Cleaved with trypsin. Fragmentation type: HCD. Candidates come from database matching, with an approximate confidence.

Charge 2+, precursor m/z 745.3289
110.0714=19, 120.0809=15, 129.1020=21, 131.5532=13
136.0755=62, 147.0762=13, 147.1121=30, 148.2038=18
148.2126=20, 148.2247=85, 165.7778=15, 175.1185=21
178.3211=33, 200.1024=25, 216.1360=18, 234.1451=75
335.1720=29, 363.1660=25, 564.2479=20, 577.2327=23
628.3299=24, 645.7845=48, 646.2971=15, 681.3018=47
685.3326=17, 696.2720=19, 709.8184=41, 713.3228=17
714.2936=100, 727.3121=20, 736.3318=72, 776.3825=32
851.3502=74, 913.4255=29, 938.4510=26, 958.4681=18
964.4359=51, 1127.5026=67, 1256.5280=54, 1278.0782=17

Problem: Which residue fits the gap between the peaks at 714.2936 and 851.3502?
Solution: Observed difference: 137.0566. Matching residue: histidine (H). Residue mass: 137.0589.

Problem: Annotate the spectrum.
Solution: y1 at 147.1121, y2 at 234.1451, y4 at 577.2327, y5 at 714.2936, y6 at 851.3502, y7 at 964.4359, y8 at 1127.5026, y8 2+ at 564.2479, y9 2+ at 645.7845, y10 2+ at 681.3018, y11 2+ at 709.8184, b3 at 200.1024, b4 at 363.1660, b7 at 776.3825, b8 at 913.4255, b10 at 1256.5280, y1-H2O at 129.1020, y2-H2O at 216.1360, y5-H2O at 696.2720, a4 at 335.1720, precursor-H2O 2+ at 736.3318, imm(H) at 110.0714, imm(Y) at 136.0755

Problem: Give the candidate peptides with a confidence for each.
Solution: AGAYYLHHC(+125.05)DSK - very high, 99%

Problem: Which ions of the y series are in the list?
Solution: y1, y2, y4, y5, y6, y7, y8, y9, y10 and y11.

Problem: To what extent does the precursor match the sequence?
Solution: m/z calculated: 745.3301. Resulting error: -1.6 ppm.